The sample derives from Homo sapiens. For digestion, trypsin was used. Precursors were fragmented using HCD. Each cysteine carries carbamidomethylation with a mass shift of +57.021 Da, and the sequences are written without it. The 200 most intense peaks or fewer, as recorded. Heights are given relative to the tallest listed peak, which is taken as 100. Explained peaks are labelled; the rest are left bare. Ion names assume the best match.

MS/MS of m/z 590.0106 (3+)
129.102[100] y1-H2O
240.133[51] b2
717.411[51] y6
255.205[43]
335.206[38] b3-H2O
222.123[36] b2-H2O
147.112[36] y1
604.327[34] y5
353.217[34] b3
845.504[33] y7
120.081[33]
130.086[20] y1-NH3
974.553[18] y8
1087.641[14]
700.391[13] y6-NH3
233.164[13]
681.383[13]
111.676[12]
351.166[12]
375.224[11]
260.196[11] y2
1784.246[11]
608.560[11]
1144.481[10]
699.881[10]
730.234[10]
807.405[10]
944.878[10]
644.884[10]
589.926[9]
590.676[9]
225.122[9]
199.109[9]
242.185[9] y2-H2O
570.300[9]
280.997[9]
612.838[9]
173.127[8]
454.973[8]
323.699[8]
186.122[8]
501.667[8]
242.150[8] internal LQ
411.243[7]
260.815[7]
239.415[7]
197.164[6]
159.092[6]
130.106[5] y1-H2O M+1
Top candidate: (pyro)-QKLQTVLEKINETLK (confident, 99%)
Modified residues: cyclisation to pyroglutamate on the N-terminus
Chemical formula: C79H138N20O25
Theoretical neutral mass: 1767.0142 Da
Error: -2.4 ppm
Bonds covered: 8 of 14
Taxon: Homo sapiens